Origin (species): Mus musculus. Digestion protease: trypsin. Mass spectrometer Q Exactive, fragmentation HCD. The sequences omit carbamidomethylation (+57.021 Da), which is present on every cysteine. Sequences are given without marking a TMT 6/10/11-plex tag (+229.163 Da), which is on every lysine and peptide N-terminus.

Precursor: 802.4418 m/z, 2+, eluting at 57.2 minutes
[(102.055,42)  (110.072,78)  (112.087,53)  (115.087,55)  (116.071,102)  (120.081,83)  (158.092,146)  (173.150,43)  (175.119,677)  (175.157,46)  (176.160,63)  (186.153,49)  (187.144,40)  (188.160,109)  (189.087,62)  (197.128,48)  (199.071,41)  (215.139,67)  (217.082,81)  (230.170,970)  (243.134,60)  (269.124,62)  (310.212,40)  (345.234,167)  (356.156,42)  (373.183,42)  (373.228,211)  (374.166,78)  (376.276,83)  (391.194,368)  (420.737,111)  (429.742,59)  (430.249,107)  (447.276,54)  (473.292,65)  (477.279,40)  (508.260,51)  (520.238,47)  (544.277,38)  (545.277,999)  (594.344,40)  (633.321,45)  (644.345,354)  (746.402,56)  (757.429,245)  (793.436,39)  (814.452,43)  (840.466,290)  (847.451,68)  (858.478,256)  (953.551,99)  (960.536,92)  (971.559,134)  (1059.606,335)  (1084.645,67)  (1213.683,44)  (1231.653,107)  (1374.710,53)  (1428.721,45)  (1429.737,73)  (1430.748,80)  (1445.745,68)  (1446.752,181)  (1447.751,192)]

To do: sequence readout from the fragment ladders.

Converting the precursor at m/z 802.4418 (2+) to neutral mass gives 1602.869 Da.

y series, reading in from the C-terminus, initial value water plus a proton (19.018):
y1 175.119: +156.101 = R
y3 391.194: +216.075 = maybe D + T, or E + S; order not shown
y4 520.238: +129.044 = E
y5 633.321: +113.083 = L/I
y6 746.402: +113.081 = L/I
y7 847.451: +101.049 = T
y8 960.536: +113.085 = L/I
y9 1059.606: +99.070 = V
y11 1231.653: +172.047 = maybe D + G; order not shown
Remainder from the last y ion to MH+: 372.22 = E(+14.02) with the terminal +229.16

b ladder, starting at 1.007 for a proton, read from the N-terminus:
b1 373.228: +372.221 = E(+14.02) with the terminal +229.16
b2 430.249: +57.021 = G
b3 545.277: +115.028 = D
b4 644.345: +99.068 = V
b5 757.429: +113.084 = L/I
b6 858.478: +101.049 = T
b7 971.559: +113.081 = L/I
b8 1084.645: +113.086 = L/I
b9 1213.683: +129.038 = E
Going from the last b ion to the whole peptide (MH+ minus water): 372.18 = an unread stretch

Partial sequence: E[Methyl]GDVLTLLE[gap 216.075]R. Leu and Ile weigh the same, so both are written L.

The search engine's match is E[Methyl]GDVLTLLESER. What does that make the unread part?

The gap of 216.075 is SE, calculated 216.075.
Peptide mass: 1602.867 Da (calculated).

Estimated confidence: good
Explained peaks: 545.277 = b3, 230.170 = cleaved tag, 175.119 = y1, 391.194 = y3, 644.345 = b4, 1059.606 = y9, 840.466 = b6-18, 858.478 = b6, 757.429 = b5, 373.228 = b1, 345.234 = a1, 158.092 = y1-17, 971.559 = b7, 430.249 = b2, 1231.653 = y11, 953.551 = b7-18, 960.536 = y8, 217.082 = ES internal, 374.166 = y3-17, 847.451 = y7, 1084.645 = b8, 215.139 = LT internal, 189.087 = ES-28 internal, 243.134 = LE internal, 746.402 = y6, 112.087 = Imm-R-17, 197.128 = LT-18 internal, 520.238 = y4, 633.321 = y5, 1213.683 = b9, 373.183 = y3-18, 102.055 = Imm-E, 199.071 = ES-18 internal, 187.144 = LT-28 internal, 793.436 = precursor-18^2+